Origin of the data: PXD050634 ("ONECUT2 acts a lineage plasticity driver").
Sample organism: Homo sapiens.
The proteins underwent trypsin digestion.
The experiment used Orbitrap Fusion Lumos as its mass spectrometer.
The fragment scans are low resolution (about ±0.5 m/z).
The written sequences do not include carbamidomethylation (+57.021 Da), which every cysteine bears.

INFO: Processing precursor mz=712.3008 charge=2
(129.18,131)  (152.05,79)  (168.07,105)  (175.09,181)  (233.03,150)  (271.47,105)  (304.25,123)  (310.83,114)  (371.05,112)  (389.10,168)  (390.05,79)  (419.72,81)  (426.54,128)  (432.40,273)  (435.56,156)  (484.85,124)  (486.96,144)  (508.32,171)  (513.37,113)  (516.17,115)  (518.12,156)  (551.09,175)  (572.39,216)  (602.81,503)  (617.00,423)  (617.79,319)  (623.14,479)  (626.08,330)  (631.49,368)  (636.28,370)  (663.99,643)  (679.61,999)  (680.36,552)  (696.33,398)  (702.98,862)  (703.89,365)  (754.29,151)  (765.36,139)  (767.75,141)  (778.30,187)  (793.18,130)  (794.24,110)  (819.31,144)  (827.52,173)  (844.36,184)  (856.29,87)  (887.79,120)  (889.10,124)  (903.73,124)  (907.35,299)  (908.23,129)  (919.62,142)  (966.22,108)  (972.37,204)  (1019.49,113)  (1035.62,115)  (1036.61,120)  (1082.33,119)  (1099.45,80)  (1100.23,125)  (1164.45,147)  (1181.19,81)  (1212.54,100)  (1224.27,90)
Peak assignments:
ion	m/z
precursor-H2O++	702.98
y5	631.49
y7	907.35
y6	778.30
y1	175.09
b3	389.10
y8++	518.12
a2	233.03
b6	793.18
y7 iso1	908.23
y2	304.25
b3-H2O	371.05
Putative peptide: MEQQEM[Oxidation]AQQER, 0.99
Elemental formula: C54H90N18O23S2
Theoretical neutral mass: 1422.5868 Da
Precursor error: +0.2 ppm
Intensity explained: 21%
Bond coverage: 6 of 10
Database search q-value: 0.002
Taxon: Homo sapiens
Precursor neutral mass: 1422.587 Da